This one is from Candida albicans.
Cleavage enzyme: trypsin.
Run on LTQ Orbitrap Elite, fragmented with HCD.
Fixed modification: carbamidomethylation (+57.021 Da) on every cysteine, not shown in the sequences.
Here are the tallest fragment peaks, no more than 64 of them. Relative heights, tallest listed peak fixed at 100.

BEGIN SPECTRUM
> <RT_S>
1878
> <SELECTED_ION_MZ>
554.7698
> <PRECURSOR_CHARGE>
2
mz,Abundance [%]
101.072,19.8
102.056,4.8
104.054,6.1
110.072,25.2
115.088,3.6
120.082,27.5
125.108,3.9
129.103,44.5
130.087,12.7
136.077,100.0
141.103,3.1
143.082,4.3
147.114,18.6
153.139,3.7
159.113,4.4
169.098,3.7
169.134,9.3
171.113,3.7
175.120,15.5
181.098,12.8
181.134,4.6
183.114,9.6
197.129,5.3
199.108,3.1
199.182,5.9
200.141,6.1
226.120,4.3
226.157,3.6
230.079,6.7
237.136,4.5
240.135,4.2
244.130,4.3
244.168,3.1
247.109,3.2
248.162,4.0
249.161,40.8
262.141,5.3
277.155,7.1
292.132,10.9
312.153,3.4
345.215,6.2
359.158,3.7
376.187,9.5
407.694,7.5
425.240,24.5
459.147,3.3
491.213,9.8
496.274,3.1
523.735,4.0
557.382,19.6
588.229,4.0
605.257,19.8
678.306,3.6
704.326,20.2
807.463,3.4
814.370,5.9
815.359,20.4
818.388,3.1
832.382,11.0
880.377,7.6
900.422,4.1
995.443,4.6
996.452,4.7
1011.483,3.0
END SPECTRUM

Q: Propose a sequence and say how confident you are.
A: LYQVNDNDK
Confidence: almost certain

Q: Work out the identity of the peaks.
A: 147.114 = y1, 262.141 = y2, 376.187 = y3, 491.213 = y4, 605.257 = y5, 704.326 = y6, 832.382 = y7, 995.443 = y8, 277.155 = b2, 129.103 = y1-H2O, 130.087 = y1-NH3, 244.130 = y2-H2O, 359.158 = y3-NH3, 588.229 = y5-NH3, 814.370 = y7-H2O, 815.359 = y7-NH3, 407.694 = y7-H2O 2+, 249.161 = a2, 230.079 = int(ND), 292.132 = int(YQ), 459.147 = int(NDND), 101.072 = imm Q, 136.077 = imm Y, 996.452 = y8 M+1

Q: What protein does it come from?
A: Uncharacterized protein (CAALFM_C205220CA, A0A1D8PHC5), residues 946 to 954.

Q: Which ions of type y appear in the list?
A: y1, y2, y3, y4, y5, y6, y7 and y8.

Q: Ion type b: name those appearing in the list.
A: b2.